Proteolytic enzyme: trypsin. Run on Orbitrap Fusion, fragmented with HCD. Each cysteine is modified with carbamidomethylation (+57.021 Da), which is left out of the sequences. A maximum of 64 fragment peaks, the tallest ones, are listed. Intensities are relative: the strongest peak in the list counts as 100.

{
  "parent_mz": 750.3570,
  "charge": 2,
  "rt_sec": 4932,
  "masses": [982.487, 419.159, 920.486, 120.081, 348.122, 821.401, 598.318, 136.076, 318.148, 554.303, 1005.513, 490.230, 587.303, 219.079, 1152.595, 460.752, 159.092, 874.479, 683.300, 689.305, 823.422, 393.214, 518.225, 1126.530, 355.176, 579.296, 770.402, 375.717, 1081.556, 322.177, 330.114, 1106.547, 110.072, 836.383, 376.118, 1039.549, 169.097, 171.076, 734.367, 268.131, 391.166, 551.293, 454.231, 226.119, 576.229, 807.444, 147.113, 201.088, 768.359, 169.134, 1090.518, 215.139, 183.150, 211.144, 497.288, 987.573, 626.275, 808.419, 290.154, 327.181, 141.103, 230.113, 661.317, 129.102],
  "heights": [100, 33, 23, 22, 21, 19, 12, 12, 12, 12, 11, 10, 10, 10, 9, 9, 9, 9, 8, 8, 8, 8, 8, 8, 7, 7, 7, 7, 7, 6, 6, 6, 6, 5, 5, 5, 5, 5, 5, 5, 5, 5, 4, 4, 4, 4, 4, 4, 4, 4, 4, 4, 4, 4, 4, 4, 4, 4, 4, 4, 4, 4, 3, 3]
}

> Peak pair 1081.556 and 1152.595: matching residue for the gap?
Gap: 71.039 | Match: alanine (A) | Residue mass: 71.037

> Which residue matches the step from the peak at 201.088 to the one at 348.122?
It works out to 147.034, which fits methionine (M) with oxidation (residue mass 147.035).

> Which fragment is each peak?
imm F 120.081, y1-H2O 129.102, y1 147.113, b2 201.088, int. M[Oxidation]AV 318.148, b3-H2O 330.114, b3 348.122, a4 391.166, b4 419.159, b5-CH4SO 454.231, a5 490.230, b5 518.225, int. PDFSE 576.229, y6 770.402, y8 982.487, y9 1081.556, y10 1152.595

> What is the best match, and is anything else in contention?
AEM[Oxidation]AVPDFSELFK
Probability: 99%
Other possibilities: none

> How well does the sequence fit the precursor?
The calculated m/z equals 750.3580; accordingly, the error equals -1.3 ppm.